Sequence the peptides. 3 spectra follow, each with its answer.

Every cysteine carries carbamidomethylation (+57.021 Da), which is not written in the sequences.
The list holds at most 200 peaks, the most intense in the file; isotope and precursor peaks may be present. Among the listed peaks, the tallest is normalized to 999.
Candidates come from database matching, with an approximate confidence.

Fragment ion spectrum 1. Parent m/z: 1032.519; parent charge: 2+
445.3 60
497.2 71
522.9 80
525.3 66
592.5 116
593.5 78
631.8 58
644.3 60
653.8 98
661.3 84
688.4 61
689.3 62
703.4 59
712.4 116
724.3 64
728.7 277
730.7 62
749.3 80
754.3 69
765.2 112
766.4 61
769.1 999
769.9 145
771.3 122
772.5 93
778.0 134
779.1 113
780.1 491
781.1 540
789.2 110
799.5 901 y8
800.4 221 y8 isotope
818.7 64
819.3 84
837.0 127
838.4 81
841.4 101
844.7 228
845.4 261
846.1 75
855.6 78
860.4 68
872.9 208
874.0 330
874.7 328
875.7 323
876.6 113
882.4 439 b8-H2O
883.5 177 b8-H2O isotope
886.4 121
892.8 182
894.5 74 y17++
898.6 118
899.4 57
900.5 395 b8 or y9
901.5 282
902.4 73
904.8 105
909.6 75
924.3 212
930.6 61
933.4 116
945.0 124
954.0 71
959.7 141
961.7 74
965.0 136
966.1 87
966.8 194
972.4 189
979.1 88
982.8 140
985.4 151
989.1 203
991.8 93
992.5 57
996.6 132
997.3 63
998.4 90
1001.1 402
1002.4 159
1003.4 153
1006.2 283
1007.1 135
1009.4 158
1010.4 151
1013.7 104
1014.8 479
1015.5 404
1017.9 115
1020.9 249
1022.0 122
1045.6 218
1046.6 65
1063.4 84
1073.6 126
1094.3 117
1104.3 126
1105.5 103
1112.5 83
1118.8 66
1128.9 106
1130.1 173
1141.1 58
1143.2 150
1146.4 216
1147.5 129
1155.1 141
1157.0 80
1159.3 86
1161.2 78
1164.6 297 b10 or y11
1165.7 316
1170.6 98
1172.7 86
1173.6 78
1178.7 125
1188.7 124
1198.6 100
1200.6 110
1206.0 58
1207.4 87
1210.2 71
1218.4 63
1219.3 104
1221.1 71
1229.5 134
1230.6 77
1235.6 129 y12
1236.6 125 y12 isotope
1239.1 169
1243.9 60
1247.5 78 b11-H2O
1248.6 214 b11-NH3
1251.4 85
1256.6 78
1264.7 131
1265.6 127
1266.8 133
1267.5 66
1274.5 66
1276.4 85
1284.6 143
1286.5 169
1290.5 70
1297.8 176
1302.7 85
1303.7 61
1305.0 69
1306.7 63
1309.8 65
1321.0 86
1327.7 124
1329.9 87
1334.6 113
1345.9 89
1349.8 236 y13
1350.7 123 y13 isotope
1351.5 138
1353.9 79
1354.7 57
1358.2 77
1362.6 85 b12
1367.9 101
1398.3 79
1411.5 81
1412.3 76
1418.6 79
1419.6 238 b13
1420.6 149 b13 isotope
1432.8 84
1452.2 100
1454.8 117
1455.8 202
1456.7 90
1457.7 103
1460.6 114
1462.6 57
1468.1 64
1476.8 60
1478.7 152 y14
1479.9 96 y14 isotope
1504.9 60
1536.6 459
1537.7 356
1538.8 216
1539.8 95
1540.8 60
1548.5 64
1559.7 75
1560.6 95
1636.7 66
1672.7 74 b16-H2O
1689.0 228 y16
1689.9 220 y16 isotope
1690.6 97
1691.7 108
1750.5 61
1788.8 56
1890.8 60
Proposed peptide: EM[Oxidation]VPLENAYTTPGSLAQVK - firm
Calculated mass: 2063.0245 Da
Organism: Ceratopteris richardii

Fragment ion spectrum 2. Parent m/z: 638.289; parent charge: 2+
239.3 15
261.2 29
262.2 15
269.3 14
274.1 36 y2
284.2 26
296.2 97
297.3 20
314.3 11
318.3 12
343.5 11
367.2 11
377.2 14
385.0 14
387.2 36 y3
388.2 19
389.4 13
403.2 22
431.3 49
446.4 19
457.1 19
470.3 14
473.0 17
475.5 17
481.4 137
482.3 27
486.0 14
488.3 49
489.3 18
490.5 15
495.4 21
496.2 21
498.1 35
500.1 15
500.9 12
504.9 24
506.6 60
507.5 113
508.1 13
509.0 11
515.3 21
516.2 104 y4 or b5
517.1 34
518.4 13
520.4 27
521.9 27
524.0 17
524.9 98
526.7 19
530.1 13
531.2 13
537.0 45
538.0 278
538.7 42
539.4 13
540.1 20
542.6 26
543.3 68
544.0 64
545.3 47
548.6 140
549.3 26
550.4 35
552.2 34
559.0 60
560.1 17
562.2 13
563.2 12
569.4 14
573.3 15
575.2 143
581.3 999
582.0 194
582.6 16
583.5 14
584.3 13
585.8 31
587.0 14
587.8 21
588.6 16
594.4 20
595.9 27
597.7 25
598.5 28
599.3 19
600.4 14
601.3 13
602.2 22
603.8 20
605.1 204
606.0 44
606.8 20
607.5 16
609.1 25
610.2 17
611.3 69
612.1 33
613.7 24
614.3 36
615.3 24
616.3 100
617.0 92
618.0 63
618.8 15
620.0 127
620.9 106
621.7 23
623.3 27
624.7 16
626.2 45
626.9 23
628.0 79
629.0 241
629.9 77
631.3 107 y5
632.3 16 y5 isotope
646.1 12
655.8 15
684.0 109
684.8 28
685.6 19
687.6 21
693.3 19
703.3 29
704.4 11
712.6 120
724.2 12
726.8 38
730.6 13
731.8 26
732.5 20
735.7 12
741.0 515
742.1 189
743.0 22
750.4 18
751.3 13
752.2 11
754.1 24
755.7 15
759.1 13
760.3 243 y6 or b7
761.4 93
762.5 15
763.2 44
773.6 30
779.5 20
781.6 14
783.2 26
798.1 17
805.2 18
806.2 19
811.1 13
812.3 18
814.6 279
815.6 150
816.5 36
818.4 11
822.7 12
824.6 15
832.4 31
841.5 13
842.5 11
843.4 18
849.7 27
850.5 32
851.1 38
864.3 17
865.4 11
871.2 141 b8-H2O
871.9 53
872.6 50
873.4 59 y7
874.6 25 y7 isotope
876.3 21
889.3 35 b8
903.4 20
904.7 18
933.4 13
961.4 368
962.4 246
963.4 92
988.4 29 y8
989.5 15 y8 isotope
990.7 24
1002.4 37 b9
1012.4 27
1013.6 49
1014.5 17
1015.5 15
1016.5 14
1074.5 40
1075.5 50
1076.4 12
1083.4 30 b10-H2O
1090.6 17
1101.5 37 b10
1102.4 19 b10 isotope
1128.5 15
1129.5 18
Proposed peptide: GDDDLEDEIVR - firm
Calculated mass: 1274.5626 Da
Organism: Ceratopteris richardii

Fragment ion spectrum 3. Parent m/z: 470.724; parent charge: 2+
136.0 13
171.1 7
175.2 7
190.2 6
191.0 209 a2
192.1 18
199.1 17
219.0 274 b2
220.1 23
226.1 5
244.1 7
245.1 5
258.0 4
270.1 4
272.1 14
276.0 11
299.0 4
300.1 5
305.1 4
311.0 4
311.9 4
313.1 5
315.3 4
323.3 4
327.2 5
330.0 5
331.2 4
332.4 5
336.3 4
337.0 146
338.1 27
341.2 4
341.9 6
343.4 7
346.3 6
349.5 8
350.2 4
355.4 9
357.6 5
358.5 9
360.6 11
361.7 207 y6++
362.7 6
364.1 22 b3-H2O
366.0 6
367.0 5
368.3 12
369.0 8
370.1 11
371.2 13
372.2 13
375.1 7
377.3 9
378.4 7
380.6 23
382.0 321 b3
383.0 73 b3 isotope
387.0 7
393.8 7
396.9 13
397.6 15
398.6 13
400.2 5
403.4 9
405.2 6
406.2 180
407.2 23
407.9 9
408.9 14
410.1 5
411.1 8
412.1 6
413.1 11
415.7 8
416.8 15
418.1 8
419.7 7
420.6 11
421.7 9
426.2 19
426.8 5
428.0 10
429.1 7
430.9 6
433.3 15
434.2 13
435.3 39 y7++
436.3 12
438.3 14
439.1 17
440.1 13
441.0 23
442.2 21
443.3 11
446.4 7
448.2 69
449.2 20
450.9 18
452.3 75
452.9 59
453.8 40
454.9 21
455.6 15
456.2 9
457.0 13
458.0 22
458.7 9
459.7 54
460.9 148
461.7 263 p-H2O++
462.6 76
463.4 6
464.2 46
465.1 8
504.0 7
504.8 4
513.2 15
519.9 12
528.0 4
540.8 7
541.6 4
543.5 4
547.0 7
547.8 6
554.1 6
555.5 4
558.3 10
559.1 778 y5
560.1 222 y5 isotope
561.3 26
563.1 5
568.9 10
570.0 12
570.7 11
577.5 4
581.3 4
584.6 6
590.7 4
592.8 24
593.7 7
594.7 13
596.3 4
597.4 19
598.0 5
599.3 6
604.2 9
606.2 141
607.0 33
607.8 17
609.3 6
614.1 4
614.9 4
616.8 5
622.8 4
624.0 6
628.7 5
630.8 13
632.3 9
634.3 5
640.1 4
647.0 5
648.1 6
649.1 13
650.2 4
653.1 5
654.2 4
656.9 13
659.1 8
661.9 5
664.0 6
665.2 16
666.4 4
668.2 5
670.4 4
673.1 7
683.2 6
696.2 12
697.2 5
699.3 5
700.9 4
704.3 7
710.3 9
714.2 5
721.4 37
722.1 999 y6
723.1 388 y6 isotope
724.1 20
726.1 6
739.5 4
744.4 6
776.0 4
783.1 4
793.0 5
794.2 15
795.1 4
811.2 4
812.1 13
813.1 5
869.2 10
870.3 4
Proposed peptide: AFYPGEEK - firm
Calculated mass: 939.4338 Da
Organism: Ceratopteris richardii

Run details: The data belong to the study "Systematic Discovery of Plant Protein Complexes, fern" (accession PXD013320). Sample organism: Ceratopteris richardii. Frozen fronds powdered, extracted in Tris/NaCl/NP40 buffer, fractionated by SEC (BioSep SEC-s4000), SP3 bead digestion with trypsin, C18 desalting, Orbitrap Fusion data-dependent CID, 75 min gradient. Cleaved with trypsin. Spectrometer: Orbitrap Fusion. The fragment scans are low resolution (about ±0.5 m/z).